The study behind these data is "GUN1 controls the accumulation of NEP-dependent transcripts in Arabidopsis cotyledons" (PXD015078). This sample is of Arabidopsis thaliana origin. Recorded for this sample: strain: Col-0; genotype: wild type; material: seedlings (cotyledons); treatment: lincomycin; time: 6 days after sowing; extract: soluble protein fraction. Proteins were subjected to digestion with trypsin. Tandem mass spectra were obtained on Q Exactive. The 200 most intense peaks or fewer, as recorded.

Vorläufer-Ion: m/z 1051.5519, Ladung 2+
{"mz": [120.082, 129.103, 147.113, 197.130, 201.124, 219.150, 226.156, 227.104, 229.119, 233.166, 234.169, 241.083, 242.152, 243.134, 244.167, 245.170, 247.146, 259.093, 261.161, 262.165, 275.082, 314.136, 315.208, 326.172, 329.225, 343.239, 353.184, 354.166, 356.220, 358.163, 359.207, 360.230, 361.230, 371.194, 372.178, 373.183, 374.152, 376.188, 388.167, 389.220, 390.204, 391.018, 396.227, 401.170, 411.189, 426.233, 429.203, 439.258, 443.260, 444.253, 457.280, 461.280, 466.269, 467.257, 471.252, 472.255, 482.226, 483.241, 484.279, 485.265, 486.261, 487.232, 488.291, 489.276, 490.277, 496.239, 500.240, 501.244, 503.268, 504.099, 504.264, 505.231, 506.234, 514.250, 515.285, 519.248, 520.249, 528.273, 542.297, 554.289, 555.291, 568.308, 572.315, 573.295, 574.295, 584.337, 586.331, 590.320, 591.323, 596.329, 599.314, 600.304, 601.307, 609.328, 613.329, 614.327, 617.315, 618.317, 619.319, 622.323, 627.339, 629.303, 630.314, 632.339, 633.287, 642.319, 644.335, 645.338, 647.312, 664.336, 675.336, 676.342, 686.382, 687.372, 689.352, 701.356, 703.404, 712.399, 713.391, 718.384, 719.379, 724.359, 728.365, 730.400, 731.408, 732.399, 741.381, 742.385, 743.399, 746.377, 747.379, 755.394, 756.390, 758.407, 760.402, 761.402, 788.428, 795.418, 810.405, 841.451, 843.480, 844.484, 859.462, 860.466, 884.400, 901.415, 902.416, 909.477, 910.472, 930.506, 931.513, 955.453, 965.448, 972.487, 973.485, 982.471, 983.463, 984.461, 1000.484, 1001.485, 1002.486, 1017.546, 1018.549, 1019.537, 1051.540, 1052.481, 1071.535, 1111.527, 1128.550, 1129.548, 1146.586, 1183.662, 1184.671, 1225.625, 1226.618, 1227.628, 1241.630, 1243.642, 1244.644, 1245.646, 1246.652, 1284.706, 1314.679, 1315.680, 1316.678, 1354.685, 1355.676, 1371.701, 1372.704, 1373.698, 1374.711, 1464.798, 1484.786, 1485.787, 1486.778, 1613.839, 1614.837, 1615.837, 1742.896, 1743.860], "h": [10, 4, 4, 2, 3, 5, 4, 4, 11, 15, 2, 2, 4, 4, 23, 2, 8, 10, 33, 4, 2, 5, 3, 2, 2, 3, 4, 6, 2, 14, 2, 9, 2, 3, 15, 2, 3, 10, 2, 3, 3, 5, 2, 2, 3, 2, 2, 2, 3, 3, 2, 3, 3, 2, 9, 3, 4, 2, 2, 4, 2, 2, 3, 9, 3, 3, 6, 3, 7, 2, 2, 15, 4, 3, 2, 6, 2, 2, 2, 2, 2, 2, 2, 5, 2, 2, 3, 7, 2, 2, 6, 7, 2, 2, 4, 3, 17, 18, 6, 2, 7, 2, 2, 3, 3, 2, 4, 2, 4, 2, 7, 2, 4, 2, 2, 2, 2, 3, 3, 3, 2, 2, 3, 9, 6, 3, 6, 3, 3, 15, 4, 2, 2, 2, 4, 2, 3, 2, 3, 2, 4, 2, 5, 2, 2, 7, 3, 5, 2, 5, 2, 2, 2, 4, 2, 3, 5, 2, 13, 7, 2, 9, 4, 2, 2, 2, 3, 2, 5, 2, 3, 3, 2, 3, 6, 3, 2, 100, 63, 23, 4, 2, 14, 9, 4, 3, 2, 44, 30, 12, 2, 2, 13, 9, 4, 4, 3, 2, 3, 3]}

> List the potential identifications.
IFVEELGAPESSLLNC(cam)VPK, probability 0.99

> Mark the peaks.
120.082 is Imm-F; 129.103 is y1-H2O; 147.113 is y1; 197.130 is internal-VP; 201.124 is internal-SL; 219.150 is internal-FV-CO; 226.156 is y2-H2O; 227.104 is internal-PE; 229.119 is internal-VE; 233.166 is a2; 234.169 is a2 isotope; 241.083 is internal-EE-H2O; 242.152 is internal-LGA; 243.134 is internal-EL; 244.167 is y2; 245.170 is y2 isotope; 247.146 is internal-FV; 259.093 is internal-EE; 261.161 is b2; 262.165 is b2 isotope; 275.082 is internal-NC(cam); 314.136 is internal-PES; 343.239 is y3; 354.166 is internal-EEL-H2O; 358.163 is internal-VEE; 360.230 is b3; 361.230 is b3 isotope; 371.194 is internal-ELGA; 372.178 is internal-EEL; 373.183 is internal-EEL isotope; 374.152 is internal-NC(cam)V; 376.188 is internal-FVE; 388.167 is internal-LNC(cam); 401.170 is internal-PESS; 429.203 is internal-EELG; 461.280 is a4; 489.276 is b4; 490.277 is b4 isotope; 503.268 is y4; 505.231 is internal-FVEE; 506.234 is internal-FVEE isotope; 514.250 is internal-PESSL; 590.320 is a5; 591.323 is a5 isotope; 600.304 is b5-H2O; 601.307 is b5-H2O isotope; 617.315 is y5; 618.317 is b5; 619.319 is b5 isotope; 622.323 is y11++; 627.339 is internal-PESSLL; 713.391 is b6-H2O; 730.400 is y6; 731.408 is y6 isotope; 788.428 is b7; 841.451 is b8-H2O; 843.480 is y7; 844.484 is y7 isotope; 859.462 is b8; 860.466 is b8 isotope; 930.506 is y8; 931.513 is y8 isotope; 1017.546 is y9; 1018.549 is y9 isotope; 1146.586 is y10; 1225.625 is y11-H2O; 1226.618 is y11-NH3; 1227.628 is y11-NH3 isotope; 1243.642 is y11; 1244.644 is y11 isotope; 1245.646 is y11 2nd isotope; 1246.652 is y11 3rd isotope; 1314.679 is y12; 1315.680 is y12 isotope; 1316.678 is y12 2nd isotope; 1354.685 is b13-H2O; 1371.701 is y13; 1372.704 is y13 isotope; 1373.698 is y13 2nd isotope; 1374.711 is y13 3rd isotope; 1484.786 is y14; 1485.787 is y14 isotope; 1486.778 is y14 2nd isotope; 1613.839 is y15; 1614.837 is y15 isotope; 1615.837 is y15 2nd isotope